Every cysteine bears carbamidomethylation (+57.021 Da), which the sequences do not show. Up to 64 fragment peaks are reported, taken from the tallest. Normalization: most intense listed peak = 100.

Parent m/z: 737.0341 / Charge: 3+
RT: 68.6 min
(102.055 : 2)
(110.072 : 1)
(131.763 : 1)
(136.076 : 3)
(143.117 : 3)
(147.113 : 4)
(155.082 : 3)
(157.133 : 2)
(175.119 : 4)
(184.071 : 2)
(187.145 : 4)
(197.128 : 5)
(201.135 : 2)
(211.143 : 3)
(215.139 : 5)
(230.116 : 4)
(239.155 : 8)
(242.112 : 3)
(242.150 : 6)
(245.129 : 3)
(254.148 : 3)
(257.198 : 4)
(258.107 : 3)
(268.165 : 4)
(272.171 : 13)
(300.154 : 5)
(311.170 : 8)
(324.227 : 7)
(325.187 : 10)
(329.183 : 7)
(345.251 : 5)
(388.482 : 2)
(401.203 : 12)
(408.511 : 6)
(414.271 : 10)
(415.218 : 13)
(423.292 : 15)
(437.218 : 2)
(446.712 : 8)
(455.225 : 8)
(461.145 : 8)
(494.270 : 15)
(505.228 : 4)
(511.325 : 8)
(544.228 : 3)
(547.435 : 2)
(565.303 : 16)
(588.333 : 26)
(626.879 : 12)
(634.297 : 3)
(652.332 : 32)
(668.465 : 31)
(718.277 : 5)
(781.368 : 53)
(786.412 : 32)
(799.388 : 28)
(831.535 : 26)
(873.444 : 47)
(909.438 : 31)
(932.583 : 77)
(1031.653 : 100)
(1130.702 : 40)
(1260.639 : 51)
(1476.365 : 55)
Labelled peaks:
  147.113 y1
  494.270 y4
  565.303 y5
  652.332 y6
  781.368 y7
  909.438 y8
  455.225 y8 2+
  215.139 b2
  415.218 b4
  588.333 y6-CH4SO
  446.712 y8-NH3 2+
  197.128 b2-H2O
  268.165 b3-H2O
  799.388 b8-H2O
  187.145 a2
  242.150 int. IAG
  300.154 int. AEV
  329.183 int. SIAG
  401.203 int. TAEV
  102.055 imm. E
Sequence: ITAEVESSIAGLEQESASM(+15.99)LK [very likely, 90%]
Molecular formula: C92H157N23O37S | Calculated monoisotopic mass: 2208.0831 Da | Mass error: -1.2 ppm | Bond coverage: 8 of 20 | From protein: ATP synthase subunit b', chloroplastic (ATPF2, A8J785) | Measured neutral mass: 2208.080 Da

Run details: Organism of origin: Chlamydomonas reinhardtii. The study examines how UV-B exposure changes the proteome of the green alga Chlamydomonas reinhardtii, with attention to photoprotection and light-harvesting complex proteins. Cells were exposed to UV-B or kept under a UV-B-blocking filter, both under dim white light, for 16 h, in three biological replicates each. The digestion used trypsin. The experiment used Q Exactive HF as its mass spectrometer.